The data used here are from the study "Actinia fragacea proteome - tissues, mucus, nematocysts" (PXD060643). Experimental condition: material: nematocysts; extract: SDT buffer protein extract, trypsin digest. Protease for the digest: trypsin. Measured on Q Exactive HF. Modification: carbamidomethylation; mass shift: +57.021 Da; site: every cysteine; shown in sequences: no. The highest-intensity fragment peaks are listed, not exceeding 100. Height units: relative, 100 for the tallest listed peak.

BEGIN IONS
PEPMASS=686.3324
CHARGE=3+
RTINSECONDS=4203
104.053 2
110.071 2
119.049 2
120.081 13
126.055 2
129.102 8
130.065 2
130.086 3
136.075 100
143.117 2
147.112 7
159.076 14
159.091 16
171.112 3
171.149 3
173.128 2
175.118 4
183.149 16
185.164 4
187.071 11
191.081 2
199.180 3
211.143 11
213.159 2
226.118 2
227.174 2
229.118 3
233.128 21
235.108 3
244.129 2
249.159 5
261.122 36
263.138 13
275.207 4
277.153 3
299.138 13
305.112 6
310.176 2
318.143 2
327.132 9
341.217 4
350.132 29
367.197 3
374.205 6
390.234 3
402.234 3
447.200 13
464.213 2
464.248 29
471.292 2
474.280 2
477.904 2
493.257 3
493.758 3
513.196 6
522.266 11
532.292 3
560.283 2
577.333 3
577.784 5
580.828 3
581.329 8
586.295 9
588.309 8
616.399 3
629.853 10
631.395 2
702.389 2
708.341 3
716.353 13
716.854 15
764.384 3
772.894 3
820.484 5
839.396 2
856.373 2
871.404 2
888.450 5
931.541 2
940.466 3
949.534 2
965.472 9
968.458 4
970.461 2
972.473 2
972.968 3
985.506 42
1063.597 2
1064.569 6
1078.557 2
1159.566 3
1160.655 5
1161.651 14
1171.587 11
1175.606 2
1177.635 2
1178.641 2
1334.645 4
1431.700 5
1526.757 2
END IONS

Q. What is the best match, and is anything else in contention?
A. DAYYLPYWPSSHLPGYK 99%

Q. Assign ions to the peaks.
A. 147.112 [y_1 +K], 310.176 [y_2 +Y], 367.197 [y_3 +G], 464.248 [y_4 +P], 577.333 [y_5 +L], 888.450 [y_8 +SSH], 985.506 [y_9 +P], 493.257 [y_9²⁺], 1171.587 [y_10 +W], 586.295 [y_10²⁺], 1334.645 [y_11 +Y], 1431.700 [y_12 +P], 716.353 [y_12²⁺], 772.894 [y_13²⁺ +L], 187.071 [b_2 +DA], 350.132 [b_3 +Y], 513.196 [b_4 +Y], 129.102 [y_1-H2O], 130.086 [y_1-NH3], 577.784 [y_10-NH3²⁺], 764.384 [y_13-NH3²⁺], 159.076 [a_2], 183.149 [int. LP-CO], 211.143 [int. LP], 233.128 [int. PY-CO], 235.108 [int. AY], 249.159 [int. YL-CO], 261.122 [int. PY], 277.153 [int. YL], 299.138 [int. YY-CO], 318.143 [int. PGY], 327.132 [int. YY], 374.205 [int. YLP], 447.200 [int. PYW], 522.266 [int. PSSHL], 560.283 [int. LPYW], 110.071 [imm(H)], 136.075 [imm(Y)], 159.091 [imm(W)], 493.758 [y_9²⁺ M+1], 716.854 [y_12²⁺ M+1]